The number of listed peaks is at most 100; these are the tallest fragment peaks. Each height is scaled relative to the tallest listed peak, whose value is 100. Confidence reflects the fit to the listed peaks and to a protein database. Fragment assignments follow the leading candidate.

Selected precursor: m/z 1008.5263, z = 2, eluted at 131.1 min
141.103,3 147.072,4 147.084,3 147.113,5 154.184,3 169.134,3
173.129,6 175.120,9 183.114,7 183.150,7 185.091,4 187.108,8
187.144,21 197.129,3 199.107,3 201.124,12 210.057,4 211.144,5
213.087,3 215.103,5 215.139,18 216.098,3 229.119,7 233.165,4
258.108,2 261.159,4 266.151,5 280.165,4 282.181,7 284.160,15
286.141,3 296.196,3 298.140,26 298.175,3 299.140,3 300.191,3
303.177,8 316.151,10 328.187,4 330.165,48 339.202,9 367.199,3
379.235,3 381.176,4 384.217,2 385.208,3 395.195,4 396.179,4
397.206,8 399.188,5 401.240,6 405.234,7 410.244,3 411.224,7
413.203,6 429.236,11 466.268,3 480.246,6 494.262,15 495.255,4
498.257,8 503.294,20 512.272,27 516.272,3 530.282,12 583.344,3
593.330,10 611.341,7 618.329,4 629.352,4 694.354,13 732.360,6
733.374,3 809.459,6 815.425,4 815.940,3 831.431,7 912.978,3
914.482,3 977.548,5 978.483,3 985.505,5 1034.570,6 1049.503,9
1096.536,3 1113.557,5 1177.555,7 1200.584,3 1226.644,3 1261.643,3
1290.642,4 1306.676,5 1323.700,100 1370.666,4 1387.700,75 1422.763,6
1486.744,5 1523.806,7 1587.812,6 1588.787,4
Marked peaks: y1 = 175.120; y4 = 503.294; y5 = 618.329; y6 = 732.360; y7 = 831.431; y9 = 1049.503; y10 = 1177.555; y11 = 1290.642; y12 = 1387.700; y12^2 = 694.354; y14 = 1587.812; b2 = 215.139; b3 = 330.165; b4 = 429.236; b5 = 530.282; b6 = 629.352; y9-CH4SO = 985.505; y10-CH4SO = 1113.557; y11-CH4SO = 1226.644; y12-CH4SO = 1323.700; y12-NH3 = 1370.666; y13-CH4SO = 1422.763; b2-H2O = 197.129; b4-H2O = 411.224; b5-H2O = 512.272; b6-H2O = 611.341; a2 = 187.144; a4 = 401.240; internal VT-CO = 173.129; internal VT-H2O = 183.114; internal PL-CO = 183.150; internal DV-CO = 187.108; internal VT = 201.124; internal PL = 211.144; internal DV = 215.103; internal SQ = 216.098; internal ID = 229.119; internal TVP-H2O = 280.165; internal VTV-H2O = 282.181; internal DVT-H2O = 298.140; internal TVP = 298.175; internal VTV = 300.191; internal DVT = 316.151; internal IDV = 328.187; internal PLQ = 339.202
Putative peptide: TIDVTVPLQAM(+15.99)VNDSQLR (prob. 99%)
Modifications: oxidation on M11 | Precursor mass error: +1.1 ppm | Matched intensity: 70% | Backbone bonds with an ion: 13 of 17 | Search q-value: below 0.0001 | Organism: Caenorhabditis elegans | Observed mass: 2015.038 Da | Stretches of unproven order: T1-I2, A10-M11, S15-L17

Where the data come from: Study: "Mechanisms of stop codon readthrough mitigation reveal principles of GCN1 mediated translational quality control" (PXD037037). Species in the dataset: Caenorhabditis elegans and Homo sapiens. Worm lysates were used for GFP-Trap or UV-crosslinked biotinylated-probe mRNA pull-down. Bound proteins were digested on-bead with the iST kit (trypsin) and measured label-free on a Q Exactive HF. Digest: trypsin. Acquisition: HCD on Q Exactive HF.